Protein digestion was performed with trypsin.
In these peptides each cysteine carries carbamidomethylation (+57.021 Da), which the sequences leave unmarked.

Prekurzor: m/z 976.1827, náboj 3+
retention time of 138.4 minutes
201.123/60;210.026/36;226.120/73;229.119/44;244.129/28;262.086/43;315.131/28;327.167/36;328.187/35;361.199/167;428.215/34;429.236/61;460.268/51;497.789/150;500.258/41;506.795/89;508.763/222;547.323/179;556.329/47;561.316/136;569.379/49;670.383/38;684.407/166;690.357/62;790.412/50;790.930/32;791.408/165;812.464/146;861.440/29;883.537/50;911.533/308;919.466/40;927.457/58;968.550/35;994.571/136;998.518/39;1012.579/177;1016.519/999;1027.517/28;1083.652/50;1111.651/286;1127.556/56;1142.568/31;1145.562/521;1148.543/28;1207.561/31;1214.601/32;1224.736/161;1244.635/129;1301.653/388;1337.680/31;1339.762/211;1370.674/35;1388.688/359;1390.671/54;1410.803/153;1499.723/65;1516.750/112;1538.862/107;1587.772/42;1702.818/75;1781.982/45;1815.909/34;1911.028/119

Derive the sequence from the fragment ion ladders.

With m/z 976.1827 and charge 3+, the precursor has a neutral mass of 2925.526 Da.

The y ions, taken from the C-terminus, build up from water plus a proton (19.018):
y2 361.199: +342.181 = perhaps R + W (order unknown)
y3 460.268: +99.069 = V
y4 561.316: +101.048 = T
y5 690.357: +129.041 = E
y6 791.408: +101.051 = T
y7 919.466: +128.058 = Q
y8 1016.519: +97.053 = P
y9 1145.562: +129.043 = E
y10 1244.635: +99.073 = V
y11 1301.653: +57.018 = G
y12 1388.688: +87.035 = S
y13 1516.750: +128.062 = Q
y14 1587.772: +71.022 = A
y15 1702.818: +115.046 = D
y16 1815.909: +113.091 = L/I
Spacing between the final y ion and MH+: 1110.62 = a stretch of undetermined residues

The b-ion series, read from the N-terminus, with a start of 1.007 (one proton):
b2 201.123: +200.116 = perhaps L/I + S, or T + V (order unknown)
b? 569.379: +368.256 = a stretch of undetermined residues
b? 684.407: +115.028 = D
b? 812.464: +128.057 = perhaps Q, or A + G (order unknown)
b? 911.533: +99.069 = V
b? 1012.579: +101.046 = T
b? 1111.651: +99.072 = V
b? 1224.736: +113.085 = L/I
b? 1339.762: +115.026 = D
b? 1410.803: +71.041 = A
b? 1538.862: +128.059 = Q
b? 1781.982: +243.120 = perhaps D + K, or G + W, or R + S (order unknown)
b? 1911.028: +129.046 = E

Reading, N- to C-terminus: [200.116 Da][368.256 Da]D[128.057 Da]VTVLDAQSGVEPQTETV[342.181 Da] (unresolved stretches are given as masses). Any L could be I.

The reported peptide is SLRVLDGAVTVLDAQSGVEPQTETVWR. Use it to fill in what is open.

- SL: calculated 200.116, observed 200.116
- RVL: calculated 368.254, observed 368.256
- GA: calculated 128.059, observed 128.057
- WR: calculated 342.180, observed 342.181
The peptide's calculated mass is 2925.520 Da.

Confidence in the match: secure, 99%
Labelled peaks:
ion	m/z
b2	201.123
int PQ	226.120
int LD	229.119
int SGV	244.129
int DAQ	315.131
int PQT	327.167
int VLD	328.187
y2	361.199
int LDAQ	428.215
int TVLD	429.236
y3	460.268
b10-H2O++	497.789
b10++	506.795
y8++	508.763
b11-H2O++	547.323
b11++	556.329
y4	561.316
b5	569.379
b13++	670.383
b6	684.407
y5	690.357
y6	791.408
b8	812.464
a9	883.537
b9	911.533
y7	919.466
b10-H2O	994.571
y8-H2O	998.518
b10	1012.579
y8	1016.519
a11	1083.652
b11	1111.651
y9-H2O	1127.556
y9	1145.562
b12	1224.736
y10	1244.635
y11	1301.653
b13	1339.762
y12-H2O	1370.674
y12	1388.688
b14	1410.803
y13-NH3	1499.723
y13	1516.750
b15	1538.862
y14	1587.772
y15	1702.818
b18	1781.982
y16	1815.909
b19	1911.028